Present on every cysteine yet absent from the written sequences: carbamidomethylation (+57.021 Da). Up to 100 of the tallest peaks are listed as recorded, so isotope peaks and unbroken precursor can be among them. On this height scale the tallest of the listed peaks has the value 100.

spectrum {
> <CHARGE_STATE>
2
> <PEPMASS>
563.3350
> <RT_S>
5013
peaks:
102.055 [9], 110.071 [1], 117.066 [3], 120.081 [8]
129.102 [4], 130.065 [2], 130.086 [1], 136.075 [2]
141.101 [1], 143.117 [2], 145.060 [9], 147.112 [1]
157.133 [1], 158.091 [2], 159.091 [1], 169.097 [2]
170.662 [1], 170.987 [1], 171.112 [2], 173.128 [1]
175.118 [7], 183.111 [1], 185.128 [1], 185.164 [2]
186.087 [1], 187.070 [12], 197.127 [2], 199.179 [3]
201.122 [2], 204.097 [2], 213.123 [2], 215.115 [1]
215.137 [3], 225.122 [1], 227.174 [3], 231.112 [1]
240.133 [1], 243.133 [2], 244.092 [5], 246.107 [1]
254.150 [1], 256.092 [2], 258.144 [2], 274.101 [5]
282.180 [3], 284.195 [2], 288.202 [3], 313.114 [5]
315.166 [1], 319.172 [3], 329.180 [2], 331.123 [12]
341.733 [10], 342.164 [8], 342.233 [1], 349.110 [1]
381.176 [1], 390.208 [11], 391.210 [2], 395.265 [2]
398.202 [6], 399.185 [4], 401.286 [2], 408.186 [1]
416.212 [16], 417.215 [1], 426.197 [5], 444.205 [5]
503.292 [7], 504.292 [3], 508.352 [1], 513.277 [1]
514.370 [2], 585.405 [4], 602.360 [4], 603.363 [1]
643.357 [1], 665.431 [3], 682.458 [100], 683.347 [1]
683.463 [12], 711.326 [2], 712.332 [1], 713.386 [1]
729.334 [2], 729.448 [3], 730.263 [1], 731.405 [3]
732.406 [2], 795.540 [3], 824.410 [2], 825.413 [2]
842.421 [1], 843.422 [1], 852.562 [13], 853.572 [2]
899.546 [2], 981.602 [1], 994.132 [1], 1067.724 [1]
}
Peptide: SGEGLPALLLR (0.99)
Calculated mass: 1124.6554 Da | Intensity explained: 67% | Cleavages seen: 9 of 10 | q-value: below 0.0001 | Residues whose order the peaks leave open: S1-G2
Matched peaks: 102.055 [imm E], 117.066 [a2], 141.101 [PA-CO internal], 143.117 [GL-CO internal], 145.060 [b2], 157.133 [AL-CO internal], 158.091 [y1-NH3], 169.097 [PA internal], 171.112 [GL internal], 175.118 [y1], 185.128 [AL internal], 187.070 [GE internal], 199.179 [LL-CO internal], 227.174 [LL internal], 244.092 [GEG internal], 246.107 [a3], 256.092 [b3-H2O], 274.101 [b3], 282.180 [LPA internal], 288.202 [y2], 313.114 [b4-H2O], 331.123 [b4], 341.733 [y6 2+], 342.233 [y6 2+ isotope], 395.265 [LPAL internal], 401.286 [y3], 416.212 [a5], 417.215 [a5 isotope], 426.197 [b5-H2O], 444.205 [b5], 514.370 [y4], 585.405 [y5], 665.431 [y6-NH3], 682.458 [y6], 683.463 [y6 isotope], 795.540 [y7], 852.562 [y8], 853.572 [y8 isotope], 981.602 [y9]
Looks chimeric with: ELENKDILEVIASGR, charge 3, m/z 562.64; its peaks: 243.133 [b2], 319.172 [y3], 390.208 [y4], 503.292 [y5], 602.360 [y6], 729.334 [b6], 731.405 [y7], 842.421 [b7]

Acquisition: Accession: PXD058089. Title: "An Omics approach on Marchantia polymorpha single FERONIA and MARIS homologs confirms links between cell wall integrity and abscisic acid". The sample was taken from Marchantia polymorpha. Sample conditions: run type: fraction series; material: thallus with rhizoids; pooled conditions: Tak-1, Tak-2, Mpfer-1, Mpmri-1; extract: strong cation exchange fractionation; fraction: SCX fraction 8. Protein digestion was performed with trypsin. Acquisition details: instrument Q Exactive Plus, fragmentation HCD.